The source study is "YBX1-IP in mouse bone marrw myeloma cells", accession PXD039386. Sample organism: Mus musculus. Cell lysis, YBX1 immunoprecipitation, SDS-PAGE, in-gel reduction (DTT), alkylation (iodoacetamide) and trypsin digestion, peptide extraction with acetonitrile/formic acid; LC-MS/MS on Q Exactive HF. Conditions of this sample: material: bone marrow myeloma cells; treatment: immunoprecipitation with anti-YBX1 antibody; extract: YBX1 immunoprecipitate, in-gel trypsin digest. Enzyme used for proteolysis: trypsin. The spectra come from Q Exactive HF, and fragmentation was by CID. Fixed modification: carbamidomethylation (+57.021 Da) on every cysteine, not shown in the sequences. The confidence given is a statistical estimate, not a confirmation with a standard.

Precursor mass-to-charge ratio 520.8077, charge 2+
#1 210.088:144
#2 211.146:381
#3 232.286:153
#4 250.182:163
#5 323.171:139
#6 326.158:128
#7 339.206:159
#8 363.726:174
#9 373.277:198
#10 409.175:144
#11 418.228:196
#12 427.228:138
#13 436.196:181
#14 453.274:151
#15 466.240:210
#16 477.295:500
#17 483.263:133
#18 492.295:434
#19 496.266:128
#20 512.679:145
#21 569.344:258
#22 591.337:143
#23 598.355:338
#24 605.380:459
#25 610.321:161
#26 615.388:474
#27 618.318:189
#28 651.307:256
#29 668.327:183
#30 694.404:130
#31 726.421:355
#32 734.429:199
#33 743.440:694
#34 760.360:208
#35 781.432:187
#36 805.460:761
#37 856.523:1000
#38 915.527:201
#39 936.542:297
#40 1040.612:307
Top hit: SPLQQNLLK
Conf.: confident
Runners-up: n/a
Elemental formula: C46H81N13O14
Intensity explained: 44%
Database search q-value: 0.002
Protein match: UDP-glucose:glycoprotein glucosyltransferase 1 (Uggt1, Q6P5E4)
Position in protein: 111-119
Protein's organism: Mus musculus
Precursor neutral mass: 1039.601 Da
Stretches of unproven order: Q5-N6, L8-K9
Fragment annotation:
#1 210.088:144 (?)
#2 211.146:381 (?)
#3 232.286:153 (?)
#4 250.182:163 (?)
#5 323.171:139 (?)
#6 326.158:128 (?)
#7 339.206:159 (?)
#8 363.726:174 (?)
#9 373.277:198 (y3)
#10 409.175:144 (?)
#11 418.228:196 (?)
#12 427.228:138 (?)
#13 436.196:181 (?)
#14 453.274:151 (?)
#15 466.240:210 (?)
#16 477.295:500 (y8 2+)
#17 483.263:133 (?)
#18 492.295:434 (?)
#19 496.266:128 (?)
#20 512.679:145 (?)
#21 569.344:258 (?)
#22 591.337:143 (?)
#23 598.355:338 (y5-NH3)
#24 605.380:459 (?)
#25 610.321:161 (?)
#26 615.388:474 (y5)
#27 618.318:189 (?)
#28 651.307:256 (b6-NH3)
#29 668.327:183 (b6)
#30 694.404:130 (?)
#31 726.421:355 (y6-NH3)
#32 734.429:199 (?)
#33 743.440:694 (y6)
#34 760.360:208 (?)
#35 781.432:187 (b7)
#36 805.460:761 (?)
#37 856.523:1000 (y7)
#38 915.527:201 (?)
#39 936.542:297 (y8-NH3)
#40 1040.612:307 (prec)